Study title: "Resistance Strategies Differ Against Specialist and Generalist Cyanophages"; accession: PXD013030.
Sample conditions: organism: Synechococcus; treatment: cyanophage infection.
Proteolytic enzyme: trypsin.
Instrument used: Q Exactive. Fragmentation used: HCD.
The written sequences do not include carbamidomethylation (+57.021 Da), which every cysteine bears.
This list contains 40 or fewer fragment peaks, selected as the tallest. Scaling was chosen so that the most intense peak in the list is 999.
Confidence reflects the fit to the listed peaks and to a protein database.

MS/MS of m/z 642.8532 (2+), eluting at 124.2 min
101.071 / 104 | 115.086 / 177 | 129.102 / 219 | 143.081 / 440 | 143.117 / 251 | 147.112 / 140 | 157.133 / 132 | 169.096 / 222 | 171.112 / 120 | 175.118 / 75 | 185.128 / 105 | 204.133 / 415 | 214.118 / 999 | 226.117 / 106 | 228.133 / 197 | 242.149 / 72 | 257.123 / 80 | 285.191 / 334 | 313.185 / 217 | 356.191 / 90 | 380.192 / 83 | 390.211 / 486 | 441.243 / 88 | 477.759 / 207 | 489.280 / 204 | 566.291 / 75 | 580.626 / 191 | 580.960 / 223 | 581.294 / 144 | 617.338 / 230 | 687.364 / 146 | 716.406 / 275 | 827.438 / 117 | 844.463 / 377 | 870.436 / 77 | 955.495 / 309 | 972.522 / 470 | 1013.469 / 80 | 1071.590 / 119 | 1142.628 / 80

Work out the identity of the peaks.
y1 147.112
y2 204.133
y3 390.211
y4 489.280
y5 617.338
y6 716.406
y7 844.463
y8 972.522
y9 1071.590
y10 1142.628
b2 143.081
b3 214.118
b4 313.185
b5 441.243
y1-H2O 129.102
y7-NH3 827.438
y8-NH3 955.495
a2 115.086
a4 285.191
int(AV-CO) 143.117
int(AV) 171.112
int(VQ) 228.133
int(AAV) 242.149
int(QQ) 257.123
int(VQQ) 356.191
Imm-Q 101.071

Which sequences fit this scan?
#1 AAAVQQVQVWGK: near certain

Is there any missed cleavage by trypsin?
Count: 0.

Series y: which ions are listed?
y1, y2, y3, y4, y5, y6, y7, y8, y9 and y10.

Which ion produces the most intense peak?
The ion at m/z 214.118 is b3, corresponding to the first 3 residues (AAA), charge 1+.